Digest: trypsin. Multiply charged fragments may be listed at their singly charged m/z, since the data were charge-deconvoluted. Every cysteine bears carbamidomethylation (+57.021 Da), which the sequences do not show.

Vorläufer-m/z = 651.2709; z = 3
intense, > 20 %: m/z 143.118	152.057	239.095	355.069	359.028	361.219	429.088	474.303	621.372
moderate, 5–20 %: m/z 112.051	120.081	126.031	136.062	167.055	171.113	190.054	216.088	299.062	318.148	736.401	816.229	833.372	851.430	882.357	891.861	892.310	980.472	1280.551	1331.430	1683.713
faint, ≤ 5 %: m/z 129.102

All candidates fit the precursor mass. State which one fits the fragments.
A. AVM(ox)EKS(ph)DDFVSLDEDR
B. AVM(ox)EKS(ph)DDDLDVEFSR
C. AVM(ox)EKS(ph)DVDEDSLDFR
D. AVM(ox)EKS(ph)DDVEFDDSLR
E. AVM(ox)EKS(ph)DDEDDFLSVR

Final answer: E, AVM(ox)EKS(ph)DDEDDFLSVR.

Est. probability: 0.99
Interpreted peaks: 120.081 [imm F] | 143.118 [a(2)] | 171.113 [b(2)] | 318.148 [b(3)] | 361.219 [y(3)] | 474.303 [y(4)] | 621.372 [y(5)] | 736.401 [y(6)] | 851.430 [y(7)] | 980.472 [y(8)] | 1331.430 [b(11)] | 1683.713 [y(14)-98]